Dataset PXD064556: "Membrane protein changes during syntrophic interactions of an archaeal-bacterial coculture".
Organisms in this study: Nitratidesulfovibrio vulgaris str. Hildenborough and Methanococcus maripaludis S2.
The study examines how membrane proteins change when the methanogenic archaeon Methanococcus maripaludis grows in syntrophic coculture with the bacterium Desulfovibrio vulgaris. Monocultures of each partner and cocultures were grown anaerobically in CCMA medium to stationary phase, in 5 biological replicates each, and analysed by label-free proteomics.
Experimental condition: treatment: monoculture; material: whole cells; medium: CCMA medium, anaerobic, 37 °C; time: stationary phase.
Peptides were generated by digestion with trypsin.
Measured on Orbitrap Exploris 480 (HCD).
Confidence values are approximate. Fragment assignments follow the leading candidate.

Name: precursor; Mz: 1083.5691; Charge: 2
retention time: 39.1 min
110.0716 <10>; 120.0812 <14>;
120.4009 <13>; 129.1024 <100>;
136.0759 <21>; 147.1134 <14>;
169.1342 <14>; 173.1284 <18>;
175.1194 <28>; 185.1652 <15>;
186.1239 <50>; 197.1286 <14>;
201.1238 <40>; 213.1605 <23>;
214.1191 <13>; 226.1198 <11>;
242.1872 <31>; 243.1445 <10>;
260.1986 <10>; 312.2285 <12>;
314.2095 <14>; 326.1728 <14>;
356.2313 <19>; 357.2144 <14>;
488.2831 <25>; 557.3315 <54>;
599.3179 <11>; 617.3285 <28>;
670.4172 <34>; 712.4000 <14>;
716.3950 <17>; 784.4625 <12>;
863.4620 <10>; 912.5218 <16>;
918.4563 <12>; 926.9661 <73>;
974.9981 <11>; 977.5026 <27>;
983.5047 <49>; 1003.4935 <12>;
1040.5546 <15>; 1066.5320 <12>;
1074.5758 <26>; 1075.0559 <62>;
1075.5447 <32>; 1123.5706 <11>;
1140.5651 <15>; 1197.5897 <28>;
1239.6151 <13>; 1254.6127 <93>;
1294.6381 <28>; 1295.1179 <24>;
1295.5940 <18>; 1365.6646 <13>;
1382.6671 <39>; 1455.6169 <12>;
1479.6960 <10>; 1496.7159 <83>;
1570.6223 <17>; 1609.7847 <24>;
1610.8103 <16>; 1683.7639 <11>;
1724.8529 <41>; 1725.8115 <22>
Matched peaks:
imm F	120.08
imm Y	136.08
a2	173.13
y1	175.12
b2	201.12
internal IK	242.19
b3	314.21
internal IKD	357.21
y4	488.28
b5	557.33
y5-H2O	599.32
y5	617.33
b6	670.42
y6	716.40
b7	784.46
y7	863.46
b8	912.52
y16-NH3²⁺	918.46
y16²⁺	926.97
y17-NH3²⁺	975.00
y8	977.50
y17²⁺	983.50
precursor-H2O²⁺	1074.58
precursor-NH3²⁺	1075.06
y9	1140.57
y10	1197.59
y11	1254.61
y12-NH3	1365.66
y12	1382.67
y13-NH3	1479.70
y13	1496.72
y14	1609.78
y15	1724.85
First choice: SIIKDINQGGYNFVEALER
Assignment confidence: secure, 99%
Modified residues: none
Monoisotopic mass: 2165.1117 Da
Error: +5.5 ppm
Matched intensity: 62%
Cleavages seen: 15 of 18
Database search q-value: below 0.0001
Observed mass: 2165.124 Da